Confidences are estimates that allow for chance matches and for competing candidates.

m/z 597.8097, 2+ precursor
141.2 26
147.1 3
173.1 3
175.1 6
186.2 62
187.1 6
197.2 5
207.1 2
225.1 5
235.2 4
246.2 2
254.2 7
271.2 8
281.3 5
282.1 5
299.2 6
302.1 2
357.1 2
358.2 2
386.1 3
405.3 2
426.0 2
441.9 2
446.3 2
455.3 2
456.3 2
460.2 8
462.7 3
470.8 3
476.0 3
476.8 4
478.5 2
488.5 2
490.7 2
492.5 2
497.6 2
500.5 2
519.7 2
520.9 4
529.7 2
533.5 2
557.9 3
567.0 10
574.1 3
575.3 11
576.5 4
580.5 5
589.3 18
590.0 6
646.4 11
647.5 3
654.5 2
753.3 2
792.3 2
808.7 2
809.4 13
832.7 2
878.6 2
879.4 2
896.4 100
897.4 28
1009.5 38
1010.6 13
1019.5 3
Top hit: [+57.0215]-KISYGEGVER (probable, 90%)
Formula: C51H83N15O18 | Explained intensity: 62% | Cleavages seen: 6 of 9 | Protein's organism: Methylorubrum extorquens | Precursor neutral mass: 1193.605 Da | Order not shown by the fragments: G5-E6, G7-E9
Annotated peaks:
* 896.4 = y8
* 186.2 = b1
* 1009.5 = y9
* 897.4 = y8 13C
* 1010.6 = y9 13C
* 809.4 = y7
* 646.4 = y6
* 460.2 = y4
* 271.2 = a2
* 175.1 = y1
* 299.2 = b2
* 282.1 = b2-NH3
* 281.3 = b2-H2O
* 647.5 = y6 13C
* 405.3 = y7++
* 879.4 = y8-NH3

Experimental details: Sample organism: Methylorubrum extorquens PA1. Recorded for this sample: strain: PA1; material: bacterial cells. Protease: trypsin. Instrument: Orbitrap Fusion; fragmentation: HCD. Fragments were measured at unit resolution, so match them within 0.5 m/z.